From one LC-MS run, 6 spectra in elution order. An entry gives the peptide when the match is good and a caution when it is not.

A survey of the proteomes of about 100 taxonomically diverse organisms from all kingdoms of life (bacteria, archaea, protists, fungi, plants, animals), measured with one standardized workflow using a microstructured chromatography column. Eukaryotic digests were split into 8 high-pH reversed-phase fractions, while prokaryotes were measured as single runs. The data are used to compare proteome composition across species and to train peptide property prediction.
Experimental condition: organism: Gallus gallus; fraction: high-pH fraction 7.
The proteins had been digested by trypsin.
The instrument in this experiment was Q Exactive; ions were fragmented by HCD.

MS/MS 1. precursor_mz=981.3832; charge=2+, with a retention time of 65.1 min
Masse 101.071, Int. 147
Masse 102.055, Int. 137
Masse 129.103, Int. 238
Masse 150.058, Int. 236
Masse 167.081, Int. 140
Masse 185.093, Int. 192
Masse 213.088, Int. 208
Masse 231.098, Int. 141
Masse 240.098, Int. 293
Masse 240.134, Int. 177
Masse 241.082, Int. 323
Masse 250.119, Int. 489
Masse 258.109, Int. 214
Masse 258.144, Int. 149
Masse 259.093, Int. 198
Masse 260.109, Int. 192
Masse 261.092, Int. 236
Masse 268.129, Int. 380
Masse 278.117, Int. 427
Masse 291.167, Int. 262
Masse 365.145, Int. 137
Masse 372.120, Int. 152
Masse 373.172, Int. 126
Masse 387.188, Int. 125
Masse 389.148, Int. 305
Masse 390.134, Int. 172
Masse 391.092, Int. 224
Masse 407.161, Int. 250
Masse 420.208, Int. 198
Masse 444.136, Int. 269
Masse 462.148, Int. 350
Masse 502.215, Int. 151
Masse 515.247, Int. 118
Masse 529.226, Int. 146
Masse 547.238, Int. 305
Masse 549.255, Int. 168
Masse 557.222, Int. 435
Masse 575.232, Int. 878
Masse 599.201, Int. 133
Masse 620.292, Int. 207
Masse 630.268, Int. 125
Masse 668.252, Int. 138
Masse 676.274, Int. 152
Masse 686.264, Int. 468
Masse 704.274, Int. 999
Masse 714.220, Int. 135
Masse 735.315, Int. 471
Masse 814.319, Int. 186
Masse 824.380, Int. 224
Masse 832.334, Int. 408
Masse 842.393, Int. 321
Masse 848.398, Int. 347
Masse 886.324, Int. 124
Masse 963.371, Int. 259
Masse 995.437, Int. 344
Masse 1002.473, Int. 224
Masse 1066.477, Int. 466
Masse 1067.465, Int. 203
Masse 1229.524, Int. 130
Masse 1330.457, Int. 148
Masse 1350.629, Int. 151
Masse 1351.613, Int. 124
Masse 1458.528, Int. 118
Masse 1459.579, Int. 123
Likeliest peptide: EEENDDYAM[Oxidation]IDAEESGK with an M+1 precursor
Assignment confidence: 0.99
Theoretical neutral mass: 1959.7528 Da; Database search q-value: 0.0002; Observed mass: 1960.752 Da (M+1 peak); Order taken from the database: E3-N4, S15-K17
What each peak is:
735.315: y7
1066.477: y10
848.398: y8
995.437: y9
241.082: b2-H2O
291.167: y3
129.103: y1-H2O
1002.473: y10-CH4SO
620.292: y6
420.208: y4
259.093: b2
549.255: y5
231.098: a2
102.055: a1
714.220: b6-H2O
599.201: b5-H2O
1229.524: y11
1459.579: y13

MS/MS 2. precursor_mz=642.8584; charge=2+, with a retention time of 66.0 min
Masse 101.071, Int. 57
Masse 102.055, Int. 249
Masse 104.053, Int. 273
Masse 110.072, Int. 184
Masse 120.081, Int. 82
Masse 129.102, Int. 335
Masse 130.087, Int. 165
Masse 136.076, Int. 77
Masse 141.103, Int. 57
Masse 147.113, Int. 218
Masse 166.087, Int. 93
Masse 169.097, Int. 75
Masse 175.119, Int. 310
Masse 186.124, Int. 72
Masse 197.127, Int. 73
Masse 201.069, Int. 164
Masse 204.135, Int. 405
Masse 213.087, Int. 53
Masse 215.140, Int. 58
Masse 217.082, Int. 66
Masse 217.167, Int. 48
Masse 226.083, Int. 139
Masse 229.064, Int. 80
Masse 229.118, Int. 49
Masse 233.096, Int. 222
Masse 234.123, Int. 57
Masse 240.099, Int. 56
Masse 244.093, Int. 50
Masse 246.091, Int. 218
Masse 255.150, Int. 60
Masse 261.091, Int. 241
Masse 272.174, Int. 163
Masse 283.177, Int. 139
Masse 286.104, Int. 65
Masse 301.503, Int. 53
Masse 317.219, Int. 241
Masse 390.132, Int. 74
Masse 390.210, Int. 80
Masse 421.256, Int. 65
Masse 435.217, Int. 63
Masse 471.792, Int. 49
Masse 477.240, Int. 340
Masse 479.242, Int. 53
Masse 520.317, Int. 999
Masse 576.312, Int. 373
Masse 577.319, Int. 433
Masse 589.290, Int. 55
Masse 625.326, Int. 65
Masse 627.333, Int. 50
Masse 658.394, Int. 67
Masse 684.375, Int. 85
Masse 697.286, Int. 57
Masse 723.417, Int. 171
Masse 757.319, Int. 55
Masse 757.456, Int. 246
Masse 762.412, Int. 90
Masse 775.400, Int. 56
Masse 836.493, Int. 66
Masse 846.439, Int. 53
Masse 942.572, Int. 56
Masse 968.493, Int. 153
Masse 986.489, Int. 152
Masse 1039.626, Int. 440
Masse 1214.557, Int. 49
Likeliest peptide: MNPK[Carbamidomethyl]VQNVLGK
Assignment confidence: 0.90
Theoretical neutral mass: 1283.7020 Da; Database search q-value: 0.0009; Observed mass: 1283.702 Da; Order taken from the database: M1-N2, Q6-N7
What each peak is:
520.317: y9²⁺
1039.626: y9
204.135: y2
129.102: y1-H2O
104.053: immonium M
757.456: y7
317.219: y3
246.091: b2
147.113: y1
723.417: int(PK[Carbamidomethyl]VQNV)
130.087: y1-NH3
968.493: b8
229.064: b2-NH3
186.124: y2-H2O
658.394: y6
435.217: b7²⁺
101.071: immonium Q
942.572: y8
627.333: b5
471.792: y8²⁺

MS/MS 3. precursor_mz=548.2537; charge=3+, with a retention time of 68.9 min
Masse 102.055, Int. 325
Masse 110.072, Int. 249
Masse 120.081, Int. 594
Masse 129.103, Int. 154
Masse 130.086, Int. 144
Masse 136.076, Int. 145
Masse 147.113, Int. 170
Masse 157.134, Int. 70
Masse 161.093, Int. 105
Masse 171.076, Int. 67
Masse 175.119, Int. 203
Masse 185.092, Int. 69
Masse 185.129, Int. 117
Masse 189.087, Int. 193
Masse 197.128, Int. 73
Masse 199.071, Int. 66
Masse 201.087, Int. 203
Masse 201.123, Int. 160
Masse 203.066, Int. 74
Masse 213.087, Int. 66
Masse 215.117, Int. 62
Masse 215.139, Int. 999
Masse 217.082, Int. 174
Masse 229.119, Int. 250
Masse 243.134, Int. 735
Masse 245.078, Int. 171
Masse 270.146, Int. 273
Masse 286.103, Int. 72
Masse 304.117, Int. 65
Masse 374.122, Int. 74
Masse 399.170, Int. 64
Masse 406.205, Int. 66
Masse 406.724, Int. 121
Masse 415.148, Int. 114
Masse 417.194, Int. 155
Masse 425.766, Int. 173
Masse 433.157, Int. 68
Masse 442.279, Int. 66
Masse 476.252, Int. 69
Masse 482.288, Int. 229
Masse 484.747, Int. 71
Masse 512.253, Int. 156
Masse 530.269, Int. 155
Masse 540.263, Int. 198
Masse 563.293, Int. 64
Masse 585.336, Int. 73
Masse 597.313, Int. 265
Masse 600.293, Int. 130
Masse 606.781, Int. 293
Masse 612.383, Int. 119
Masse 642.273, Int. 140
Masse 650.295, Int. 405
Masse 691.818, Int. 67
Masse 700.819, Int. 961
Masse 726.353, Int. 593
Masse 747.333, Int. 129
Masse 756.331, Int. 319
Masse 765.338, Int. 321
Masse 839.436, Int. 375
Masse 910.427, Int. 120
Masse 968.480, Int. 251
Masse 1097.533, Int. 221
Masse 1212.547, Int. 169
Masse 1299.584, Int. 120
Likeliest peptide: IETSDEEIEDLH[Carbamidomethyl]R
Assignment confidence: 0.40
Observed mass: 1641.739 Da
What each peak is:
215.139: a2
700.819: y11²⁺
243.134: b2
726.353: y5
650.295: y10²⁺
839.436: y6
102.055: immonium E
765.338: y12²⁺
756.331: y12-H2O²⁺
606.781: y9²⁺
597.313: y4
968.480: y7
229.119: int(DL)
110.072: immonium H
482.288: y3
1097.533: y8
175.119: y1
540.263: y8-H2O²⁺
189.087: int(TS)
217.082: int(DE-CO)
245.078: int(DE)
1212.547: y9
201.123: int(DL-CO)
1299.584: y10
161.093: int(TS-CO)
203.066: int(SD)
374.122: int(DEE)
286.103: int(TSD-H2O)
484.747: y7²⁺
433.157: int(ETSD)
171.076: int(TS-H2O)
691.818: y11-H2O²⁺
304.117: int(TSD)

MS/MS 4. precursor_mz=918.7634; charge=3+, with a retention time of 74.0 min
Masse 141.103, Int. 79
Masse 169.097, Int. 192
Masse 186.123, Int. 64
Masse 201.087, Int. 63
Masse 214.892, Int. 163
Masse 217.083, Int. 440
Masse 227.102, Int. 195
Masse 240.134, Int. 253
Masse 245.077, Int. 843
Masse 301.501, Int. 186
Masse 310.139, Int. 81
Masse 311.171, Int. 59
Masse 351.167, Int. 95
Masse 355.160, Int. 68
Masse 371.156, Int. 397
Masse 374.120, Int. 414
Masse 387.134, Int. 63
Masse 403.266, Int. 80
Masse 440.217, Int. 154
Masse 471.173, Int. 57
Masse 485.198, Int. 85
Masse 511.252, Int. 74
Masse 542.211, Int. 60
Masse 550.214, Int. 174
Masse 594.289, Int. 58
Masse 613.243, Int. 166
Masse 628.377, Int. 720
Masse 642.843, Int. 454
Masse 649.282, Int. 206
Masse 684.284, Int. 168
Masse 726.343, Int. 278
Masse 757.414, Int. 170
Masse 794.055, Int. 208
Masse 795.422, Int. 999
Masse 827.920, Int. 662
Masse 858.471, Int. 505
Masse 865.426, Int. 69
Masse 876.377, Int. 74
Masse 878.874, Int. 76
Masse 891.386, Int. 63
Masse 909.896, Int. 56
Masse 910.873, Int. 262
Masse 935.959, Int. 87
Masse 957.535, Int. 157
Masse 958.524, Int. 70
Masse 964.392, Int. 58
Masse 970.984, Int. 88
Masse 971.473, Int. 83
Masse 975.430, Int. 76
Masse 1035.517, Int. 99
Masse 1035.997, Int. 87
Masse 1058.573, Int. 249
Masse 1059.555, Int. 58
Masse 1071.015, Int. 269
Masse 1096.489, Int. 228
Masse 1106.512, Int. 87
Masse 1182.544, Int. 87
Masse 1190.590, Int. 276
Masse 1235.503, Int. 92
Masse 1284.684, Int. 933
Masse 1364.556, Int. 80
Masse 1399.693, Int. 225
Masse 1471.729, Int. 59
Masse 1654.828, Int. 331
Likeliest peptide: DEEPAAAEATNPSADPETVTEPQAK[Carboxymethyl]K
Assignment confidence: 0.30
Observed mass: 2753.268 Da
What each peak is:
245.077: b2
217.083: a2
374.120: b3
371.156: int(PSAD)
240.134: int(PAA)
684.284: b7
613.243: b6
440.217: int(PAAAE)
935.959: y17²⁺
1035.997: y19²⁺
971.473: y18²⁺
511.252: int(PAAAEA)
958.524: y8
355.160: int(EPQ)
542.211: b5
311.171: int(PAAA)
1471.729: y13
471.173: b4

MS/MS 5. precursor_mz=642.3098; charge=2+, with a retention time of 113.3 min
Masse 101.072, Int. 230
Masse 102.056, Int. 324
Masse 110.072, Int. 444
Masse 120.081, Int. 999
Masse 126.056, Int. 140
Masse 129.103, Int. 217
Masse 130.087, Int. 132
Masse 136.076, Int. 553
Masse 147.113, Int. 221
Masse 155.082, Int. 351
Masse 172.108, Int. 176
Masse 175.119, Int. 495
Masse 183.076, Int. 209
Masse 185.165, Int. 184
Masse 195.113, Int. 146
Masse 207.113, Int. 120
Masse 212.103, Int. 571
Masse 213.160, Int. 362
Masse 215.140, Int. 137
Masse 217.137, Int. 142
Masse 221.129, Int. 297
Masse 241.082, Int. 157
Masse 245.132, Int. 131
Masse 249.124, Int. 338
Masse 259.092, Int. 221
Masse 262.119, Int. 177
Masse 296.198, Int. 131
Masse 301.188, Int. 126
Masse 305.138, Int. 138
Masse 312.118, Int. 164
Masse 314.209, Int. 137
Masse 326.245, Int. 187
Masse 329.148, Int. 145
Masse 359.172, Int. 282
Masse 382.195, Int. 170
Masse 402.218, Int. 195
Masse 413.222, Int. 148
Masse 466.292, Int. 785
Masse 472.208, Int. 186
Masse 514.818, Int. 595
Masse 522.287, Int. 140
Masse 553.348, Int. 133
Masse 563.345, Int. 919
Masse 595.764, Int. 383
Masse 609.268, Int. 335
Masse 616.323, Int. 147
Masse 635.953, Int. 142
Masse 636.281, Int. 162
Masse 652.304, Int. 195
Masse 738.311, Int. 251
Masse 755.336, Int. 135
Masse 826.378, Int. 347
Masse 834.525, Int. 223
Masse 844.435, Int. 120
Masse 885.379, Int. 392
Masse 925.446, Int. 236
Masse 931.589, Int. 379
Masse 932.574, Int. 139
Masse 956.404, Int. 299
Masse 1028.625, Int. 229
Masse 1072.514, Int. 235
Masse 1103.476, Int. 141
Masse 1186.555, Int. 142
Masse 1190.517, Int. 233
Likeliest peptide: PNFVADQMFSK
Assignment confidence: 0.99
Theoretical neutral mass: 1282.6016 Da; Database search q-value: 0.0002; Observed mass: 1282.605 Da; Order taken from the database: D6-S10
What each peak is:
120.081: immonium F
212.103: b2
826.378: y7
359.172: b3
738.311: y6-NH3
925.446: y8
1072.514: y9
101.072: immonium Q
147.113: y1
129.103: y1-H2O
1186.555: y10
755.336: y6
130.087: y1-NH3

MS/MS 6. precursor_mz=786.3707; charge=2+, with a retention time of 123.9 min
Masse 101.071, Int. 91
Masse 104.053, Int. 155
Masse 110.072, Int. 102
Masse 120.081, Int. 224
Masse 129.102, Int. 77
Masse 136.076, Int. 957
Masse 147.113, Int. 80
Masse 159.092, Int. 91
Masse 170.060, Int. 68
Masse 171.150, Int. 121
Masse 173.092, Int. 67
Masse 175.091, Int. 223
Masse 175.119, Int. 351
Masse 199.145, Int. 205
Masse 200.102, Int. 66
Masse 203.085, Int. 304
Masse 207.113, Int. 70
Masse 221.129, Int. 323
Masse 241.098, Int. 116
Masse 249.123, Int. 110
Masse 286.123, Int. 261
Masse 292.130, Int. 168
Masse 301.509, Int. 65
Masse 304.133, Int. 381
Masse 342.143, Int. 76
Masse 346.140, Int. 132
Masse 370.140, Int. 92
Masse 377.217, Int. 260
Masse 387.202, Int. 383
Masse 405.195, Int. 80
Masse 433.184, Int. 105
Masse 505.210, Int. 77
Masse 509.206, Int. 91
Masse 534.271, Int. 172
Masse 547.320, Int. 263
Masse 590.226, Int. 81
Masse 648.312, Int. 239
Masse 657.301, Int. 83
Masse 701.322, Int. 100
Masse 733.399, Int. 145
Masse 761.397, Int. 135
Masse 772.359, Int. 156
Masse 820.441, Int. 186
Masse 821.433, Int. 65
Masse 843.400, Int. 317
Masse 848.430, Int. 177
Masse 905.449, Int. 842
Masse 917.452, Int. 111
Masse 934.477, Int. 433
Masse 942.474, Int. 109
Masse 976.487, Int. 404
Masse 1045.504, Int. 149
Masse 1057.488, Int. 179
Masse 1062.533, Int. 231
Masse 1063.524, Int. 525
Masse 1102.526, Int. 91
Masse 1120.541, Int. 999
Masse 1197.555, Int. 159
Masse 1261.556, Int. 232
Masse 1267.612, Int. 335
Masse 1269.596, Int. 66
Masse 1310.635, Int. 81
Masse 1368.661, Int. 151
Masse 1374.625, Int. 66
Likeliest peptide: MATFGSAGSINFPDR with an M+1 precursor
Assignment confidence: 0.99
Theoretical neutral mass: 1569.7246 Da; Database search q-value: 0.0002; Observed mass: 1570.727 Da (M+1 peak); Order taken from the database: M1-A2, P13-D14
What each peak is:
1120.541: y11
905.449: y8
1063.524: y10
976.487: y9
387.202: y3
304.133: b3
175.119: y1
1267.612: y12
221.129: int(TF-CO)
203.085: b2
286.123: b3-H2O
648.312: y5
120.081: immonium F
175.091: a2
848.430: y7
534.271: y4
292.130: int(FGS)
104.053: immonium M
1368.661: y13
1045.504: y10-H2O
761.397: y6
249.123: int(TF)
1102.526: y11-H2O
173.092: int(AT)